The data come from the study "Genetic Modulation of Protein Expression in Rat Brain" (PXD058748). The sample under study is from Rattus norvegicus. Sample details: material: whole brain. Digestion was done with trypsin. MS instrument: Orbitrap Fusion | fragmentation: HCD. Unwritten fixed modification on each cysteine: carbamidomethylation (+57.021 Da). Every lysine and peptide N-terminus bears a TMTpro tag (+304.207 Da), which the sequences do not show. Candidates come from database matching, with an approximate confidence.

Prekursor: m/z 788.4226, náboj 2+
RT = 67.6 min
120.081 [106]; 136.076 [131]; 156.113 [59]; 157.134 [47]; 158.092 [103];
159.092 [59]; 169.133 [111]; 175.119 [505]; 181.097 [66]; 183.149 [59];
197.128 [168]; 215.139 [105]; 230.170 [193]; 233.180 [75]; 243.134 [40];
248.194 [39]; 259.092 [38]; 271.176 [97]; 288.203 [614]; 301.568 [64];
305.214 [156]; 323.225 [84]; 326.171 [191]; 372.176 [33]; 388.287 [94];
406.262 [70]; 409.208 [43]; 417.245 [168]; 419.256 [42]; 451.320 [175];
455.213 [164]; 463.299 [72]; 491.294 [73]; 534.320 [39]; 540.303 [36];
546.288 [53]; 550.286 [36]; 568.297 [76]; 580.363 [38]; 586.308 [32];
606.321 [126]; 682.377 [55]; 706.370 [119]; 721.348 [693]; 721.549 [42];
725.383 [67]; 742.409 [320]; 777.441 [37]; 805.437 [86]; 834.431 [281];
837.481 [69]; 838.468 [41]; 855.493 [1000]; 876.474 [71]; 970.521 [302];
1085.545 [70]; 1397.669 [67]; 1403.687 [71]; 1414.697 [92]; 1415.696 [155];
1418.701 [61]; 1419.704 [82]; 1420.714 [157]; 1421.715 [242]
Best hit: WDDIPVEELR
Reliability: 0.99
Not ruled out: none
Modifications: only the fixed ones
Matched intensity: 67%
Bonds covered: 8 of 9
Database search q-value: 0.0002
Protein: Leukemia inhibitory factor receptor (Lifr, O70535)
Neutral mass: 1574.831 Da
Order not shown by the fragments: P5-V6
Matched peaks: 158.092 = y1-NH3, 159.092 = immonium W, 169.133 = int PV-CO, 175.119 = y1, 197.128 = int PV, 215.139 = int EL-CO, 243.134 = int EL, 259.092 = int EE, 271.176 = y2-NH3, 288.203 = y2, 305.214 = whole tag, 326.171 = int DIP, 372.176 = int EEL, 417.245 = y3, 455.213 = int PVEE, 463.299 = a1, 491.294 = b1, 546.288 = y4, 568.297 = int PVEEL, 606.321 = b2, 721.348 = b3, 725.383 = y6-NH3, 742.409 = y6, 834.431 = b4, 837.481 = y7-H2O, 838.468 = y7-NH3, 855.493 = y7, 970.521 = y8, 1085.545 = y9